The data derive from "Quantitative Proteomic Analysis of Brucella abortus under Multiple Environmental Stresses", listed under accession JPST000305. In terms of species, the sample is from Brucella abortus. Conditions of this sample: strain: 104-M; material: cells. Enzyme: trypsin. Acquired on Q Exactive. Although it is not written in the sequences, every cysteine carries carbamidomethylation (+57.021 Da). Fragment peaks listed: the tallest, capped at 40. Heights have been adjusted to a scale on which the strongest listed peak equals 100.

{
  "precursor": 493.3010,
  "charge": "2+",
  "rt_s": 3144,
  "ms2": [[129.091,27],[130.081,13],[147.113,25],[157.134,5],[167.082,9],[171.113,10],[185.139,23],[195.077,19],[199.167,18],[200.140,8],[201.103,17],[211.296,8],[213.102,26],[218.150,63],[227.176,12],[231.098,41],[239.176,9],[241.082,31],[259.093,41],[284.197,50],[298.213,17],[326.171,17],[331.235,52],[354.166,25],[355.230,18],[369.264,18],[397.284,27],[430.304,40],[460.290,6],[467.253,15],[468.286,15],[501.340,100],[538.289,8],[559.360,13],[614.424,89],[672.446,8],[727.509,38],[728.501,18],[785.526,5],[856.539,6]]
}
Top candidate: EEILAVIAK
Confidence: firm, 99%
Modifications: none; Monoisotopic mass: 984.5855 Da; Intensity explained: 70%; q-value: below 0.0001; Protein: Cell division topological specificity factor (minE, Q577D5); Residues: 44-52; Order not shown by the fragments: none
Peak annotations: y1 147.113, AV internal 171.113, y2-H2O 200.140, y2 218.150, IL internal 227.176, a2 231.098, b2-H2O 241.082, b2 259.093, LAV internal 284.197, ILA internal 298.213, y3 331.235, b3-H2O 354.166, ILAV internal 397.284, y4 430.304, b4-H2O 467.253, y5 501.340, b5-H2O 538.289, y6 614.424, y7 727.509